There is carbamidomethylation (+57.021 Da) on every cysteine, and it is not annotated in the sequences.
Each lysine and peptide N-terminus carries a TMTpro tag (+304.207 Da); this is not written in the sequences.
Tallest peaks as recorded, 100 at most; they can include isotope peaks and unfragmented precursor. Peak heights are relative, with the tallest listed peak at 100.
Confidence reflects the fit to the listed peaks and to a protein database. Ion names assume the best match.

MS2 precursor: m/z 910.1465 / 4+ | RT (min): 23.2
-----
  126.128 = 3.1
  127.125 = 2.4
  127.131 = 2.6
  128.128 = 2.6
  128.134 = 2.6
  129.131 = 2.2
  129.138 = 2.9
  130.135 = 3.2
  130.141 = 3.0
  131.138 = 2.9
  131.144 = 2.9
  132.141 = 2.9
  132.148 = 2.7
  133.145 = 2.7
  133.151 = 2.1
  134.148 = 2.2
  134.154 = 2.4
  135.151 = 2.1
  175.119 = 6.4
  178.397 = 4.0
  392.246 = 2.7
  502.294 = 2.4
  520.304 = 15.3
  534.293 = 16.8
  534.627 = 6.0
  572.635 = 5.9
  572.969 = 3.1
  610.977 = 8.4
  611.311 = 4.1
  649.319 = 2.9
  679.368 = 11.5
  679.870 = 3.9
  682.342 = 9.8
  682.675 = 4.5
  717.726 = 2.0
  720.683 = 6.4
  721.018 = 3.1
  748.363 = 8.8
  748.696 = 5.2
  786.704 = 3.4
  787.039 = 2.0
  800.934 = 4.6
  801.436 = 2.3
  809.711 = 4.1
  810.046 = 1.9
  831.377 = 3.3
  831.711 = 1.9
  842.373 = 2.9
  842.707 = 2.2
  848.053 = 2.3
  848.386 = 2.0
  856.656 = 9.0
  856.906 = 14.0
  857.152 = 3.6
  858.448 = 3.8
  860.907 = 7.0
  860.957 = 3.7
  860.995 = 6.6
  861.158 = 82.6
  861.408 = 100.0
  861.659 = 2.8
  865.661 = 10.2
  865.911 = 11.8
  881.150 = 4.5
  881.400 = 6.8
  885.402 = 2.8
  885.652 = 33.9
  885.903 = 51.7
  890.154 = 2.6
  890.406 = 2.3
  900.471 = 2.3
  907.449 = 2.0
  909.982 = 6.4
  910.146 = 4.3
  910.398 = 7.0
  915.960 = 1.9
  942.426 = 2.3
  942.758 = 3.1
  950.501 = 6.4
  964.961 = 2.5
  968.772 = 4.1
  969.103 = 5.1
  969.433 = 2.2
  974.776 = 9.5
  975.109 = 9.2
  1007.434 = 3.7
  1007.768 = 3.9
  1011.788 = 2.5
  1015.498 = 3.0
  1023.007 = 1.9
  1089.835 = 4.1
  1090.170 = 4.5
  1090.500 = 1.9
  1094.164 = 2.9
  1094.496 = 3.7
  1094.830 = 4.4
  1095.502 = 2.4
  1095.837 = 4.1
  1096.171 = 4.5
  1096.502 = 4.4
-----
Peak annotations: y1 +R 175.119, y8 950.501, y12^2 679.368, y14^2 +SR 800.934, y14^3 534.293, y15^2 +D 858.448, y15^3 572.635, y16^2 +D 915.960, y16^3 610.977, y17^3 +D 649.319, y18^2 +V 1023.007, y18^3 682.342, y19^3 +D 720.683, b1 +S 392.246, b2 +Q 520.304, b6 900.471, b7 +D 1015.498, y16-NH3^2 907.449, y17-NH3^2 964.961, b2-H2O 502.294, p-H3PO4^4 885.652, p^4 910.146, reporter ion 126.128, reporter ion 127.125, reporter ion 127.131, reporter ion 128.128, reporter ion 128.134, reporter ion 129.131, reporter ion 129.138, reporter ion 130.135, reporter ion 130.141, reporter ion 131.138, reporter ion 131.144, reporter ion 132.141, reporter ion 132.148, reporter ion 133.145, reporter ion 133.151, reporter ion 134.148, reporter ion 134.154, reporter ion 135.151, y14^3 iso1 534.627, y15^3 iso1 572.969, y16^3 iso1 611.311, y12^2 iso1 679.870, y18^3 iso1 682.675, y19^3 iso1 721.018, y14^2 iso1 801.436, p-H3PO4^4 iso1 885.903, p^4 iso1 910.398
Suggested sequence: SQPPGEDS[Phospho]DT[Phospho]DVDDDSRPPGRPAEVHLER
Conf.: confident, 99%
Modified residues: phosphorylation on S8 and phosphorylation on T10 | Elemental formula: C137[13C]7H228N42[15N]2O62P2 | Mass error: -3.4 ppm | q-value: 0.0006 | From protein: Mediator of DNA damage checkpoint protein 1 (MDC1, Q14676) | Organism: Homo sapiens | Neutral mass: 3636.557 Da | Residues whose order the peaks leave open: P3-E6, S8-T10, S16-R17, P18-R21, P22-E28

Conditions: The analysed material came from Homo sapiens. Sample conditions: extract: phosphopeptide enrichment (Fe-NTA). Protein digestion was performed with trypsin. The fragmentation method was HCD, and the measurements were made on Orbitrap Fusion Lumos.